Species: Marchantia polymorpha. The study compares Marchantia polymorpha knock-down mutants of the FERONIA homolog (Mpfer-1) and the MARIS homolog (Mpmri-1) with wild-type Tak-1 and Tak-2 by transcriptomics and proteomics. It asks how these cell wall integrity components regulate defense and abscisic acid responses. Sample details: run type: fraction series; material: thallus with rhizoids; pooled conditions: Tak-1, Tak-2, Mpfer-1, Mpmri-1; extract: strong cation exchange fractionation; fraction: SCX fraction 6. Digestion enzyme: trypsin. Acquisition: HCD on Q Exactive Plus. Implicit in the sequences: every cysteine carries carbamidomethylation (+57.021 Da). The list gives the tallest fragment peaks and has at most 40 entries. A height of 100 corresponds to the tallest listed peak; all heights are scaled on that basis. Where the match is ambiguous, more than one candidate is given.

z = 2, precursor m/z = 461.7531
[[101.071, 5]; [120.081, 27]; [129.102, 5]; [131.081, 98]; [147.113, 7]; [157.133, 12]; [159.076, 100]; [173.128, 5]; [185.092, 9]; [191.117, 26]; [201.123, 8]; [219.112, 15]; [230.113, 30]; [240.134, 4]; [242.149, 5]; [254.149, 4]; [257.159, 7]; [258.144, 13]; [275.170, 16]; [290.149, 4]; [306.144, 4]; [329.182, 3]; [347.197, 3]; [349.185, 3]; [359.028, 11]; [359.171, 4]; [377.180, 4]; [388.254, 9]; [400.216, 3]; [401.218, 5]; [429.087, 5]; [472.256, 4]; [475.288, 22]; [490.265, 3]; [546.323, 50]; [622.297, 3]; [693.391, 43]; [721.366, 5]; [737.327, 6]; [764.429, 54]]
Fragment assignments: 101.071: immonium Q; 120.081: immonium F; 129.102: y1-H2O; 131.081: a2; 147.113: y1; 159.076: b2; 173.128: SL-CO internal; 191.117: AF-CO internal; 201.123: SL internal; 219.112: AF internal; 230.113: b3; 242.149: LQ internal; 257.159: y2-H2O; 258.144: y2-NH3; 275.170: y2; 290.149: AAF internal; 306.144: FAS internal; 329.182: SLQ internal; 347.197: y6++; 349.185: a4; 359.171: b4-H2O; 377.180: b4; 388.254: y3; 400.216: ASLQ internal; 475.288: y4; 546.323: y5; 693.391: y6; 764.429: y7
Proposed peptide: SAAFASLQK
Confidence: 99%
Other contenders: none in contention
Elemental formula: C41H67N11O13 | Cleavages seen: 7 of 8 | From protein: STI1 domain-containing protein (AXG93_2953s1090, A0A176WLB3) | Location: 183-191 | Organism: Marchantia polymorpha | Precursor neutral mass: 921.492 Da | Order not fixed by the main ion series: S1-A2